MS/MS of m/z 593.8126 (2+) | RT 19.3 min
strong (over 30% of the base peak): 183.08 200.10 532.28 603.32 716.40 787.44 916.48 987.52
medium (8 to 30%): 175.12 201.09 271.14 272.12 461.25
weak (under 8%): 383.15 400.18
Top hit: AQAEAIAAGTGAR
Estimated probability: 99%
Other contenders: nothing close
Modifications: none
Precursor error: +0.4 ppm
Intensity explained: 100%
Measured neutral mass: 1185.611 Da
Order not fixed by the main ion series: A1-Q2, G9-A12
Interpreted peaks: 175.12 [y1], 461.25 [y5], 532.28 [y6], 603.32 [y7], 716.40 [y8], 787.44 [y9], 916.48 [y10], 987.52 [y11], 200.10 [b2], 271.14 [b3], 400.18 [b4], 183.08 [b2-17], 383.15 [b4-17], 201.09 [internal-AE], 272.12 [internal-AEA]

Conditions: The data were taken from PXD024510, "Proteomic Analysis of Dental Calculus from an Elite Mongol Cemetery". Sample details: organism: Homo sapiens; material: dental calculus (archaeological); extract: SP3 protein extraction, trypsin digest. Digestion of the proteins employed trypsin. Instrument: Q Exactive.